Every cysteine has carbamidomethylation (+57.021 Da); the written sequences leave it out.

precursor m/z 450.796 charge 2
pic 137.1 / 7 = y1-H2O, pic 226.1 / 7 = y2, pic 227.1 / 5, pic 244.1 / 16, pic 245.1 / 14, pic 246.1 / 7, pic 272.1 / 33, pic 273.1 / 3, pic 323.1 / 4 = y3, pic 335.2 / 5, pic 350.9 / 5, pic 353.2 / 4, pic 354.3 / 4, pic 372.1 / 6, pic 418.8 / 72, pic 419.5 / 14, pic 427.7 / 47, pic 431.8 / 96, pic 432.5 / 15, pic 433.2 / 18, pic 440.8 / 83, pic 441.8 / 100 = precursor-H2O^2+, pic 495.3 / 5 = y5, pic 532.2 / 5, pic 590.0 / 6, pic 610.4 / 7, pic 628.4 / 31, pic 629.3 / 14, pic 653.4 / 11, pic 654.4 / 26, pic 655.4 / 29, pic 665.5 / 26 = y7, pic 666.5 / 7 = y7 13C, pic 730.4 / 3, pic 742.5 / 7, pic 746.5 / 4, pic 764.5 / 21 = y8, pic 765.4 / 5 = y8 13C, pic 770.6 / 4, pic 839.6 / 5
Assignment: K[Label:13C(6)15N(2)]VAVATPAK[Label:13C(6)15N(2)]
Est. probability: 70%
Precursor neutral mass: 899.577 Da

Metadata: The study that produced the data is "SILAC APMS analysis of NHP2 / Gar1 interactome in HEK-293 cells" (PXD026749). Source species: Homo sapiens. Triple SILAC (K0R0 control, K4R6 GFP-NHP2, K8R10 GFP-GAR1) HEK293 Flp-In T-REx cells; GFP-Trap IP, pooled beads, SDS elution, SDS-PAGE, 10 gel slices, in-gel trypsin digestion; nanoLC-MS/MS on LTQ Orbitrap Elite with CID ion-trap MS/MS. Experimental condition: strain: HEK293 Flp-In T-REx; material: GFP-Trap immunoprecipitate from whole-cell extract; treatment: doxycycline induction of GFP-tagged bait; time: 3 h induction; extract: SDS-PAGE gel slices, in-gel trypsin digest; mixed silac conditions: parental control cells (light), GFP-NHP2 (medium), GFP-GAR1 (heavy). The protein sample was treated with trypsin for digestion. Run on LTQ Orbitrap Elite. Expect fragment mass errors of up to 0.5 m/z.